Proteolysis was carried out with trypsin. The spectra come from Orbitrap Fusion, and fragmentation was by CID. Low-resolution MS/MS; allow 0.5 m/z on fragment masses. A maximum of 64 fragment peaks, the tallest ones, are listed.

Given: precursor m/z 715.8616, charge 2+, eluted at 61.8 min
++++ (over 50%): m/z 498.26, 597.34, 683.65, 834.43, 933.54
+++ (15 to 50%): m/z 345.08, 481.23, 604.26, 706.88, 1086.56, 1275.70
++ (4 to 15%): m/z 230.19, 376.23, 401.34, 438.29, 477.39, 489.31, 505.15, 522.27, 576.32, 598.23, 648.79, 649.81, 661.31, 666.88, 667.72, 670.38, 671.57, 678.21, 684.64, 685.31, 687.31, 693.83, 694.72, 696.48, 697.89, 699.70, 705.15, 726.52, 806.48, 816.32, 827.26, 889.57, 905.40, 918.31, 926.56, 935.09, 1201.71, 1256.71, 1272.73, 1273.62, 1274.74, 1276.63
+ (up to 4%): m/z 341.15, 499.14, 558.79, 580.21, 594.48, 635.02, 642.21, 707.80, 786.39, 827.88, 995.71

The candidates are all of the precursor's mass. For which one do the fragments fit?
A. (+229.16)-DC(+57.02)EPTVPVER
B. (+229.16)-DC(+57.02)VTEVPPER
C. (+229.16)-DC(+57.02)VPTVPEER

Answer: B, (+229.16)-DC(+57.02)VTEVPPER. Counting the matched b and y ions gives 5 for A, 14 for B and 7 for C.

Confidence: 0.99
Assigned peaks: {"401.34": "y3+", "498.26": "y4+", "597.34": "y5+", "726.52": "y6+", "827.26": "y7+", "926.56": "y8+", "1086.56": "y9+", "345.08": "b1+", "505.15": "b2+", "604.26": "b3+", "705.15": "b4+", "834.43": "b5+", "933.54": "b6+", "1256.71": "b9+", "481.23": "y4-NH3+", "687.31": "b4-H2O+", "816.32": "b5-H2O+", "477.39": "a2+", "576.32": "a3+", "806.48": "a5+", "905.40": "a6+", "706.88": "parent-H2O++", "499.14": "y4+ 13C", "598.23": "y5+ 13C"}